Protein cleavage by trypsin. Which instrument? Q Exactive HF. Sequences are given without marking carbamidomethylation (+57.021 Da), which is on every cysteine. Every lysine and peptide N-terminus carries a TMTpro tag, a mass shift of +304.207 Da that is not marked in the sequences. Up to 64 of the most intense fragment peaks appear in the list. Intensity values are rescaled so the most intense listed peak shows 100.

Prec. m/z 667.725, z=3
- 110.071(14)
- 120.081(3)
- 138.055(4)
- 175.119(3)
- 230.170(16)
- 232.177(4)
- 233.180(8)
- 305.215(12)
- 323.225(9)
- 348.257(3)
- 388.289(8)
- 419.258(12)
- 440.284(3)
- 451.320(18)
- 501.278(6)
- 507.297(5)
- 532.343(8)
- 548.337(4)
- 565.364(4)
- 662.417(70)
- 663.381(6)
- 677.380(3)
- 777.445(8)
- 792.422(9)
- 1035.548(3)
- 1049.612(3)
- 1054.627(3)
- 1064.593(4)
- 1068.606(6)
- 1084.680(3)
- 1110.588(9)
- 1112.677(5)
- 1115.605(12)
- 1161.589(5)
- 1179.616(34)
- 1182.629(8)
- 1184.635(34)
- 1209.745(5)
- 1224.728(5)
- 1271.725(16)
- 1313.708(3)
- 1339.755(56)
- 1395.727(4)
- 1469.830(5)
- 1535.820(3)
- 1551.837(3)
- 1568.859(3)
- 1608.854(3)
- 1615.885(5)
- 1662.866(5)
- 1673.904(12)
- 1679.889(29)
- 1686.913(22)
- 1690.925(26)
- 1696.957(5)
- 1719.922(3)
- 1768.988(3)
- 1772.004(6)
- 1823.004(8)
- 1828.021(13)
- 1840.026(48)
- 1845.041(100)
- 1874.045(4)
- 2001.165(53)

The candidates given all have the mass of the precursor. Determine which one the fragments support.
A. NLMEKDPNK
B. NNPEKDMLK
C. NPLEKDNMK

Choose A, NLMEKDPNK. Tally of matched b and y ions: 12 for A, 2 for B and 2 for C.

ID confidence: 99%
What each peak is:
- 451.320: y1
- 565.364: y2
- 662.417: y3
- 777.445: y4
- 1209.745: y5
- 1469.830: y7
- 419.258: b1
- 532.343: b2
- 663.381: b3
- 792.422: b4
- 1224.728: b5
- 1339.755: b6
- 548.337: y2-NH3
- 2001.165: precursor
- 677.380: int(EKD)
- 305.215: cleaved tag